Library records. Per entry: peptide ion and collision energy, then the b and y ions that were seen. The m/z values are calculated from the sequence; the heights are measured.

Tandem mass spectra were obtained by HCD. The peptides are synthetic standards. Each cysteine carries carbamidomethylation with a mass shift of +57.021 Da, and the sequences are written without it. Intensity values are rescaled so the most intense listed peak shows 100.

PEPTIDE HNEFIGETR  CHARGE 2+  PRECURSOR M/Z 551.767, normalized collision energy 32
965.469[100] "y8"
851.426[59] "y7"
252.109[53] "b2"
276.167[43] "y2"
722.383[35] "y6"
462.231[22] "y4"
575.315[18] "y5"
381.152[12] "b3"
528.220[10] "b4"
175.119[9] "y1"
827.368[8] "b7"
641.304[7] "b5"
698.326[2] "b6"
405.209[1] "y3"
928.416[1] "b8"

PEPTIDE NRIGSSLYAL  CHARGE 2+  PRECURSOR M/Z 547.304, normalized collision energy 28
728.405[100] "b7"
891.468[81] "b8"
203.139[42] "y2"
962.505[30] "b9"
132.102[24] "y1"
615.321[13] "b6"
446.238[9] "b8(2+)"
364.706[8] "b7(2+)"
366.202[5] "y3"
481.756[3] "b9(2+)"
271.151[3] "b2"
528.289[2] "b5"
384.235[2] "b3"
441.257[1] "b4"
308.164[1] "b6(2+)"
823.456[1] "y8"
479.286[1] "y4"

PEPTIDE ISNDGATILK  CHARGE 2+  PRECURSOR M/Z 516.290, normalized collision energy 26
918.489[100] "y9"
831.457[76] "y8"
201.123[34] "b2"
717.414[27] "y7"
602.387[22] "y6"
147.113[8] "y1"
260.197[7] "y2"
459.748[7] "y9(2+)"
416.232[7] "y8(2+)"
474.329[7] "y4"
430.193[6] "b4"
545.366[4] "y5"
373.281[3] "y3"
772.384[2] "b8"
315.166[1] "b3"
659.299[1] "b7"
885.468[1] "b9"
558.252[1] "b6"